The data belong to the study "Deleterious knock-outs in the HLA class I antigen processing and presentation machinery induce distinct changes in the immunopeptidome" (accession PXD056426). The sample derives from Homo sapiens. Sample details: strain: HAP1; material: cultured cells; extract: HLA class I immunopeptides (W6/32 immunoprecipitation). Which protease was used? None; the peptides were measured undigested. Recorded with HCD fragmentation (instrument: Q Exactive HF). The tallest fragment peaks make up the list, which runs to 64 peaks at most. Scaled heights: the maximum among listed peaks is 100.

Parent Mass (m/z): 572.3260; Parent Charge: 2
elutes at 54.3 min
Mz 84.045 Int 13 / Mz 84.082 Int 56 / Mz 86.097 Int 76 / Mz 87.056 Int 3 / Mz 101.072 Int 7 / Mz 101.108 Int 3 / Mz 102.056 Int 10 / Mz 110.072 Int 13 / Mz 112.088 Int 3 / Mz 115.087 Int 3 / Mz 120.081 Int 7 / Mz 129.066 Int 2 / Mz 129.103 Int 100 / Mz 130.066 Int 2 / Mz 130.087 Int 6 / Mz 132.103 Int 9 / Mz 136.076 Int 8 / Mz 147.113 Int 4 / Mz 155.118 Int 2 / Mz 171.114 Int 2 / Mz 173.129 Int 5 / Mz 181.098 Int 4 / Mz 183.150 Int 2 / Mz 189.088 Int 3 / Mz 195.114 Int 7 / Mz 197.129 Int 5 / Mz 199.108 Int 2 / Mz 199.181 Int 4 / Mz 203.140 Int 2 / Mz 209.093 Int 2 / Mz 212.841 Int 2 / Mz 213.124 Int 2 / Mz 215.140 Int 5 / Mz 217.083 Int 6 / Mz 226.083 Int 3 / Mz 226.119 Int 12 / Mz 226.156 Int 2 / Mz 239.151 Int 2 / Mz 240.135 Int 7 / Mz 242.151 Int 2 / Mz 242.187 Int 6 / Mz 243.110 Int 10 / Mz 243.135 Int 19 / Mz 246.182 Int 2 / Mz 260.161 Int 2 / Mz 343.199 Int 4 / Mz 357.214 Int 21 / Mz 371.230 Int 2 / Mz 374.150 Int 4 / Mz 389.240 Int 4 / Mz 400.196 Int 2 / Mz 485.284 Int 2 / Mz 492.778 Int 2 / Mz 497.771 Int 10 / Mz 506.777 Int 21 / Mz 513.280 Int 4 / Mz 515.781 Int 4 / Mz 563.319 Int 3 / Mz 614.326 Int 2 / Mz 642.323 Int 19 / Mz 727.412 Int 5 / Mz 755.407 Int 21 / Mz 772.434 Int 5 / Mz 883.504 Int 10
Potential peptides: {"RENLELKEL": "confident, 99%"}
Modifications: none
Formula: C49H86N14O17
Theoretical neutral mass: 1142.6295 Da
Precursor mass error: +6.9 ppm
Bond coverage: 6 of 8
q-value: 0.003
Protein: Coiled-coil domain-containing protein 85C (CCDC85C, A6NKD9)
Position in protein: 139-147
Taxon: Homo sapiens
Stretches of unproven order: R1-N3
Peaks accounted for: 86.097 = imm(L/I), 84.082 = imm(K-NH3), 755.407 = b6, 506.777 = b8^2, 243.135 = y2-H2O, 642.323 = b5, 84.045 = imm(E-H2O), 883.504 = b7, 497.771 = b8-H2O^2, 102.056 = imm(E), 132.103 = y1, 727.412 = a6, 513.280 = b4, 389.240 = y3, 87.056 = imm(N), 563.319 = precursor-H2O^2, 101.108 = imm(K), 112.088 = imm(R-NH3), 485.284 = a4, 614.326 = a5, 371.230 = y3-H2O, 400.196 = b3